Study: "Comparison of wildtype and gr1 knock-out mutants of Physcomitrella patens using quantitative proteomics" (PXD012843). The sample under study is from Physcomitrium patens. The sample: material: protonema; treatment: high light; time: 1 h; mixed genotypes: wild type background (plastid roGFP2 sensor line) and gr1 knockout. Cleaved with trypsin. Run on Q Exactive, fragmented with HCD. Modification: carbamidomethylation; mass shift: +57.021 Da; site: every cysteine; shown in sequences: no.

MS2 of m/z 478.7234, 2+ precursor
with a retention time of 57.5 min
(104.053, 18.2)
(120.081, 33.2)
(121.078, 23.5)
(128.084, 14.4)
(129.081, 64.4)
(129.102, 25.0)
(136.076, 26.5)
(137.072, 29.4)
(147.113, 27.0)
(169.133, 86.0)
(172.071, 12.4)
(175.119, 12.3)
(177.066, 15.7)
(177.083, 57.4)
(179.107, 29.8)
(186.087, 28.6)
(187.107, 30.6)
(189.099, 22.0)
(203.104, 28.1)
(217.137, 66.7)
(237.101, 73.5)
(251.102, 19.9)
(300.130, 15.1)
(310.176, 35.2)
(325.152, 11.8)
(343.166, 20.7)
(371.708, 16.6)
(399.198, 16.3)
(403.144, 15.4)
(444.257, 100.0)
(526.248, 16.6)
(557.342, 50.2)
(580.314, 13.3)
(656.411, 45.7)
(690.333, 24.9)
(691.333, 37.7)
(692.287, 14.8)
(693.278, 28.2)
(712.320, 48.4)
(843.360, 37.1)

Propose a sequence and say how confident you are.
IMADTDYK
Match probability: 99%

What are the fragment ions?
147.113  y1
310.176  y2
526.248  y4
712.320  y6
843.360  y7
129.102  y1-H2O
217.137  a2
403.144  internal-ADTD
104.053  imm. M
136.076  imm. Y

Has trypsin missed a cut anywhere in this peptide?
There are none.

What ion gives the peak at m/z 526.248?
The ion y4 accounts for m/z 526.248: the last 4 residues (TDYK), charge 1+.